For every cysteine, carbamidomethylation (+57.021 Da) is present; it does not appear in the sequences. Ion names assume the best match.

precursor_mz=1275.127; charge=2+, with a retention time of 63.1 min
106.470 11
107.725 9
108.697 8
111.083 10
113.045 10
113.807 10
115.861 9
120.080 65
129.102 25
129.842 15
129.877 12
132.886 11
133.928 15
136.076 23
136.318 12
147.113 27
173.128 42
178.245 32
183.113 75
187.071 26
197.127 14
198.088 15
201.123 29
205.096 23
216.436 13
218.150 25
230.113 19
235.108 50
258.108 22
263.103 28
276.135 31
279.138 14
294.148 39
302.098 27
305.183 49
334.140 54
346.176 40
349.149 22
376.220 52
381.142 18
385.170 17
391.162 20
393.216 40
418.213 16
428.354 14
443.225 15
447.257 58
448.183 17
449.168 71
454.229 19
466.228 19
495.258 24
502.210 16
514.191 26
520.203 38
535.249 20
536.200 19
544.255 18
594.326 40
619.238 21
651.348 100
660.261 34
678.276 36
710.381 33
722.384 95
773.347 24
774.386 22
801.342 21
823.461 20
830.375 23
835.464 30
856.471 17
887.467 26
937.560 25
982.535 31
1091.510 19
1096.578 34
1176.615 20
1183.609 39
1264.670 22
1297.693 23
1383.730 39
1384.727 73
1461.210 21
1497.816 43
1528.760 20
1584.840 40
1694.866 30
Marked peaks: none made
Shortlist: none found

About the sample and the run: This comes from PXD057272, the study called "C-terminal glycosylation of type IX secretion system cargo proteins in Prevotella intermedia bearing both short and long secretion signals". Taxonomy: Prevotella intermedia ATCC 25611 = DSM 20706. Anaerobic culture 24 h; membrane, vesicle and culture fluid fractions; partial TFMS deglycosylation; SDS-PAGE into 12 gel segments, in-gel trypsin digestion; nanoLC-MS/MS on Orbitrap Fusion Lumos with FAIMS (-25/-45 V), HCD and targeted CID. The sample: strain: ATCC 25611; medium: brain-heart infusion and tryptic soy broth with hemin, vitamin K and cysteine; time: 24 h growth. Peptides were produced with trypsin as the protease. MS instrument: Orbitrap Fusion Lumos.